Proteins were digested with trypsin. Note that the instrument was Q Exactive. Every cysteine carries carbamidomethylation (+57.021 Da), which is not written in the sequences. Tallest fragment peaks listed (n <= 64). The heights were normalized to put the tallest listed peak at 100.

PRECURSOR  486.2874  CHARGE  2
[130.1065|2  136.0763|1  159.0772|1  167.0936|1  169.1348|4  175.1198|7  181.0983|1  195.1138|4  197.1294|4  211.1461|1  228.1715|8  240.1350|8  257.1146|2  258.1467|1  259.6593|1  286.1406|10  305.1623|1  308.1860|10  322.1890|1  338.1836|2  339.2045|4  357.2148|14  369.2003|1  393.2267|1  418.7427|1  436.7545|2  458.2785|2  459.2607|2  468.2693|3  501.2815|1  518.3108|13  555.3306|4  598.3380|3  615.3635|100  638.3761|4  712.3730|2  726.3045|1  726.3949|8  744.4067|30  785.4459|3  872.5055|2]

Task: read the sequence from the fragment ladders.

Precursor m/z 486.2874 at 2+ works out to 970.560 Da neutral mass.

y series, read from the C-terminus, starting from water plus a proton (19.018):
y1 175.1198: +156.1020 = R
y2 322.1890: +147.0692 = F
y4 518.3108: +196.1218 = a gap that may be P + V (this step gives no order)
y5 615.3635: +97.0527 = P
y6 744.4067: +129.0432 = E
y7 872.5055: +128.0988 = K
How far from the last y ion to MH+? 99.06 = V

The b ladder begins at 1.007 (a proton) and is read from the N-terminus:
b2 228.1715: +227.1642 = a gap that may be K + V (this step gives no order)
b3 357.2148: +129.0433 = E

Result: VKEP[196.1218]FR, incomplete where a mass is shown.

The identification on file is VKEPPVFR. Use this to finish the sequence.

Gap 196.1218 -> PV (196.121)
Calculated mass 970.560 Da; observed 970.560 Da.

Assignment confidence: almost certain
What each peak is: 169.1348 PV-CO internal, 175.1198 y1, 195.1138 PP internal, 197.1294 PV internal, 211.1461 b2-NH3, 228.1715 b2, 240.1350 KE-H2O internal, 258.1467 KE internal, 259.6593 y4^2+, 305.1623 y2-NH3, 308.1860 y5^2+, 322.1890 y2, 339.2045 b3-H2O, 357.2148 b3, 436.7545 y7^2+, 501.2815 y4-NH3, 518.3108 y4, 598.3380 y5-NH3, 615.3635 y5, 726.3949 y6-H2O, 744.4067 y6, 872.5055 y7